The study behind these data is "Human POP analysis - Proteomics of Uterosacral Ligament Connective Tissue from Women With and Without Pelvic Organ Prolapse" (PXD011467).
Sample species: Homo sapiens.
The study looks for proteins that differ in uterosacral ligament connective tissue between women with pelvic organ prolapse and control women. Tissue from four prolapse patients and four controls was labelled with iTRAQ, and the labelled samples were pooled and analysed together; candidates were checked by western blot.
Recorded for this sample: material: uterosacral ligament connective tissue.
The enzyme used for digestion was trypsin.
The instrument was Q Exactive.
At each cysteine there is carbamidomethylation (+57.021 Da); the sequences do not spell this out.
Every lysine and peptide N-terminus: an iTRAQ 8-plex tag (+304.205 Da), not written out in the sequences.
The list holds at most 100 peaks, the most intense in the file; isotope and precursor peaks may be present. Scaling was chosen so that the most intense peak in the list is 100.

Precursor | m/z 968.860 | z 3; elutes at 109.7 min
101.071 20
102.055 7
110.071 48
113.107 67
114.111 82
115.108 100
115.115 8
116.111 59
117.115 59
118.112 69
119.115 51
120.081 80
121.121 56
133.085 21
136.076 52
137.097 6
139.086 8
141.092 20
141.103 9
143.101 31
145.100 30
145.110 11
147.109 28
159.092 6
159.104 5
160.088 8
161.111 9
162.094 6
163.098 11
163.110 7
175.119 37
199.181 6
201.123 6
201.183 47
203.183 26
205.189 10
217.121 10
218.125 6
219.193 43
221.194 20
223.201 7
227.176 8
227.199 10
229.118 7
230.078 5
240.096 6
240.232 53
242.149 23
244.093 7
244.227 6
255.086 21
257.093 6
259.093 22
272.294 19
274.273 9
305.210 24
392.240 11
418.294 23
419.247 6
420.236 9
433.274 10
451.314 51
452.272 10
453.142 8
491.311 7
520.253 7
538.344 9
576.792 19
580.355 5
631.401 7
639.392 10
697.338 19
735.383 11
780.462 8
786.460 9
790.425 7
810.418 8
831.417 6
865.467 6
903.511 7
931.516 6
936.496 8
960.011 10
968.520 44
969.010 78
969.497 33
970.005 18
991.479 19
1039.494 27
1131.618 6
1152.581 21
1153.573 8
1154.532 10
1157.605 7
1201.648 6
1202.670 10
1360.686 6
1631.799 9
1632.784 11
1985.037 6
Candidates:
* DYNLNDILLQLGIEEAFTSK	90%
Chemical formula: C117[13C]14H210N30[15N]2O41; Monoisotopic mass: 2903.5742 Da; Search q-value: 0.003; Protein match: Alpha-1-antichymotrypsin (SERPINA3, P01011); Organism: Homo sapiens; Precursor neutral mass: 2903.558 Da
Annotation: 451.314: y1+, 538.344: y2+, 639.392: y3+, 786.460: y4+, 420.236: b1+, 697.338: b3+, 810.418: b4+, 1039.494: b6+, 1152.581: b7+, 392.240: a1+, 101.071: Imm-Q, 102.055: Imm-E, 136.076: Imm-Y, 305.210: intact tag, 113.107: reporter, 114.111: reporter, 115.108: reporter, 115.115: reporter, 116.111: reporter, 117.115: reporter, 118.112: reporter, 119.115: reporter, 121.121: reporter